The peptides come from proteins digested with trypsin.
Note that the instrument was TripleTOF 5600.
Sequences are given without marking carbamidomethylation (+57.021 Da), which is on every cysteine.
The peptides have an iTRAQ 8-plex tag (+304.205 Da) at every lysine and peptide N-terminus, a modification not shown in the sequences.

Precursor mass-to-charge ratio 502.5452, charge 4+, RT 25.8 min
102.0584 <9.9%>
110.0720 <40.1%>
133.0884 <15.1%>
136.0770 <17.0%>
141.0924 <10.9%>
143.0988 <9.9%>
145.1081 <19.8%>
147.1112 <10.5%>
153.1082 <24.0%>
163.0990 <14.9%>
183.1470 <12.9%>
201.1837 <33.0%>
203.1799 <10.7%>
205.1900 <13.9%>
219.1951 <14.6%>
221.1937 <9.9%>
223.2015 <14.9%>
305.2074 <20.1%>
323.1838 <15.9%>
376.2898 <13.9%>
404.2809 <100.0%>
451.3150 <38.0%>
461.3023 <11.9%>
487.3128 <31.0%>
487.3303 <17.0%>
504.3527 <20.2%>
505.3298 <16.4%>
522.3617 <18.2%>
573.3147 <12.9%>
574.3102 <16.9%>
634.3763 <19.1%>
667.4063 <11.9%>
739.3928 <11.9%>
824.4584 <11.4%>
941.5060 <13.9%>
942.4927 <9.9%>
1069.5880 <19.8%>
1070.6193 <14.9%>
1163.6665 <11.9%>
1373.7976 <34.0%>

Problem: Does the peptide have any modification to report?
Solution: Negative.

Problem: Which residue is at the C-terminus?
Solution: The residue is lysine (K).

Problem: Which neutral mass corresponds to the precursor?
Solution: 2006.152 Da, which is the difference m/z − 1.00728 multiplied by 4.

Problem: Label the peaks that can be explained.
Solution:
m/z 376.2898: a1
m/z 404.2809: b1
m/z 451.3150: y1
m/z 487.3128: b2-H2O
m/z 505.3298: b2
m/z 522.3617: y2
m/z 634.3763: b3
m/z 941.5060: b6-H2O
m/z 1163.6665: y7
m/z 1373.7976: y9

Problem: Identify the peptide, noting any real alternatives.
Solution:
* VTEPLDREQIAK (confident)